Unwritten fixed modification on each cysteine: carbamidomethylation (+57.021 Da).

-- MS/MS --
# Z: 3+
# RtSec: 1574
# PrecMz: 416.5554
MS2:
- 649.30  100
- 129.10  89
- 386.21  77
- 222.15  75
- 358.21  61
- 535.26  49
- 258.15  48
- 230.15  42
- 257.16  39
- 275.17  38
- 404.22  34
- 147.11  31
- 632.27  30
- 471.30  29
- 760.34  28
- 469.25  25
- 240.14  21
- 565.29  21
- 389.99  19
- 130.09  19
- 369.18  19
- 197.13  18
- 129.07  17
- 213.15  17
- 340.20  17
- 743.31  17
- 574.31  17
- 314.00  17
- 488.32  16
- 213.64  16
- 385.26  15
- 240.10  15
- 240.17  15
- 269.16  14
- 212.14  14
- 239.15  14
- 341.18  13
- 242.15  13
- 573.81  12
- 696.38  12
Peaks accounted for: {"y1-H2O+": 129.10, "y1-NH3+": 130.09, "y1+": 147.11, "b2-H2O+": 212.14, "b2+": 230.15, "internal QI": 242.15, "y2-H2O+": 257.16, "y2-NH3+": 258.15, "y2+": 275.17, "b3-H2O+": 340.20, "b3-NH3+": 341.18, "b3+": 358.21, "y3-H2O+": 386.21, "y3+": 404.22, "b4+": 471.30, "y4+": 535.26, "y9-NH3++": 565.29, "y9++": 573.81, "y9++ 13C": 574.31, "y5-NH3+": 632.27, "y5+": 649.30, "b6-NH3+": 696.38, "y6-NH3+": 760.34}
Peptide call: TKQIQNMEQK, 99%
Elemental formula: C51H90N16O18S
Calculated monoisotopic mass: 1246.6340 Da
Error: +8.3 ppm
Matched intensity: 70%
Bond coverage: 9 of 9
From protein: Cilia- and flagella-associated protein 36 (CFAP36, Q96G28)
Protein's organism: Homo sapiens

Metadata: Organism(s): Homo sapiens. For digestion, trypsin was used. Spectra were acquired by HCD fragmentation.